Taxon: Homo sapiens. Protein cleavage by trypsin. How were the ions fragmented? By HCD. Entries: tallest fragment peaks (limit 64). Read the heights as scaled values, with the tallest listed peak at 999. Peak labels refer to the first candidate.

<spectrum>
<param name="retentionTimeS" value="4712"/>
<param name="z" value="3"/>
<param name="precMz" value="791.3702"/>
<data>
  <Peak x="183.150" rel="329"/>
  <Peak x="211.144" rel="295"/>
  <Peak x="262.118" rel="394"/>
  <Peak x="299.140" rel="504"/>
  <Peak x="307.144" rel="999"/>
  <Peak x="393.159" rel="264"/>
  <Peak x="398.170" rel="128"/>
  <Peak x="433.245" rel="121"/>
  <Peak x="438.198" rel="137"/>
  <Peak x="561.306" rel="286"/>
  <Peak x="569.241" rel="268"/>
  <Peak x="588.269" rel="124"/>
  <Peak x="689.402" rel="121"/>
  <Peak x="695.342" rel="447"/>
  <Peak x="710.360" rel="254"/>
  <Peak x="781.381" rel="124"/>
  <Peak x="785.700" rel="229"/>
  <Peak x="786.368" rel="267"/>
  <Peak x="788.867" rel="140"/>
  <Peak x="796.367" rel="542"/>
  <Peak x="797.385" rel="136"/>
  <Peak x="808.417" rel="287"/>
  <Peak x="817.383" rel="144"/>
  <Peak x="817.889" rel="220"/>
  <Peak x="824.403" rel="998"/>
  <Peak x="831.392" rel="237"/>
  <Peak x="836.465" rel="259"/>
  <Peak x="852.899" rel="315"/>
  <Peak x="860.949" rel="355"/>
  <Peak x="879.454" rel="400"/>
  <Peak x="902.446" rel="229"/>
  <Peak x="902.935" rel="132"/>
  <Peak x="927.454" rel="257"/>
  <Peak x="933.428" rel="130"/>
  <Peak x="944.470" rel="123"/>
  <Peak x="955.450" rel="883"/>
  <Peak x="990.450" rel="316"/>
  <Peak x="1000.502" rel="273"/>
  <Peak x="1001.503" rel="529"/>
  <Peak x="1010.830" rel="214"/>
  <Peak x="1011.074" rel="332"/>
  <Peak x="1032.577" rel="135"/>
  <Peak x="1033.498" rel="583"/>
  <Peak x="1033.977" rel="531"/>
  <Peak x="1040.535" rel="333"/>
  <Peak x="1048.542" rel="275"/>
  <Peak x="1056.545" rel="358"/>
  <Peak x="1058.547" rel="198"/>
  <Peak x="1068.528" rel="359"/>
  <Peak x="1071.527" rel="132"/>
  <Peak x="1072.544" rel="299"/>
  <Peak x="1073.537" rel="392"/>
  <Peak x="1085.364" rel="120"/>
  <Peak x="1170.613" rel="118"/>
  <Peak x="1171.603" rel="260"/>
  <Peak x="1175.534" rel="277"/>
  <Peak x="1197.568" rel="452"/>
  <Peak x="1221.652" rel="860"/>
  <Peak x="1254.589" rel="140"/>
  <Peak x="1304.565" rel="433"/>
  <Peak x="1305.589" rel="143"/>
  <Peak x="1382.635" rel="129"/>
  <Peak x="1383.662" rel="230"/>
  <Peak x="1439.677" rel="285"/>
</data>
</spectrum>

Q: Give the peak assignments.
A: y2 +C(cam)K at 307.144 | y4 +FD at 569.241 | y7 +GAV at 796.367 | y8 +H at 933.428 | y9 +G at 990.450 | y11 +GQ at 1175.534 | y11 2+ at 588.269 | y12 +E at 1304.565 | b5 at 710.360 | b6 +N at 824.403 | b7 +M at 955.450 | b8 +I at 1068.528 | b9 +E at 1197.568 | b10 +G at 1254.589 | b11 +Q at 1382.635 | b12 +G at 1439.677 | b13 2+ +H at 788.867 | b14 2+ +G at 817.383 | b15 2+ +A at 852.899 | b16 2+ +V at 902.446 | b18 2+ +FD at 1033.498 | a7 at 927.454 | a8 at 1040.535 | precursor-NH3 3+ at 785.700 | int. FN at 262.118 | int. FNM at 393.159 | int. SYF at 398.170 | b14 2+ M+1 at 817.889

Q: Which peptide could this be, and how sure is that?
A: (carb)-IRSYFNMIEGQGHGAVFDC(cam)K (prob. 98%)

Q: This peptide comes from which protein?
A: PH-interacting protein (PHIP, Q8WWQ0), residues 502 to 521.

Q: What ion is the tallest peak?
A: m/z 307.144 represents y2, namely the last 2 residues (CK), charge 1+.